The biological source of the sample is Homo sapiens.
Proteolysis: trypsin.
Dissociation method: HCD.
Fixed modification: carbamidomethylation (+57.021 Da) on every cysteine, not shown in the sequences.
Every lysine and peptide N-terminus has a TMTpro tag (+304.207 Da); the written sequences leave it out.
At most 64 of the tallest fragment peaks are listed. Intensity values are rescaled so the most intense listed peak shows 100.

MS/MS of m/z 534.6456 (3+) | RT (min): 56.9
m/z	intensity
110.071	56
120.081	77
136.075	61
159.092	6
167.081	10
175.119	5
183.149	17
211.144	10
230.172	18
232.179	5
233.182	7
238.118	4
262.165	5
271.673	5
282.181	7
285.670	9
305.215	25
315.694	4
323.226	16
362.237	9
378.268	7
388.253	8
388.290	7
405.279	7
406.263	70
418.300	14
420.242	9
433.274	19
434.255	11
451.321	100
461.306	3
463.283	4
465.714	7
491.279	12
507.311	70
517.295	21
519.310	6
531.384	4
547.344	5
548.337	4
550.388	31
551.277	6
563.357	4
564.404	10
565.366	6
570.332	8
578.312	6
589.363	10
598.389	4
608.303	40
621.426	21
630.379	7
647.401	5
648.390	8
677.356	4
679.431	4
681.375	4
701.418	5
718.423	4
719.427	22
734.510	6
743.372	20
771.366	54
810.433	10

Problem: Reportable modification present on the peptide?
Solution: None.

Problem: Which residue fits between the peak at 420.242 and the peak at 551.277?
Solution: Between the peaks lies a gap of 131.035, matching methionine (M), for which the residue mass is 131.040.

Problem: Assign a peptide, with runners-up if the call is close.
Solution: DMGYPLAVK
Certainty: secure
Runners-up: -

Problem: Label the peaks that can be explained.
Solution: 136.075 Y immonium, 282.181 internal PLA, 305.215 cleaved tag, 420.242 b1, 451.321 y1, 550.388 y2, 551.277 b2, 608.303 b3, 621.426 y3, 734.510 y4, 743.372 a4, 771.366 b4

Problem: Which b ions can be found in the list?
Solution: b1, b2, b3 and b4.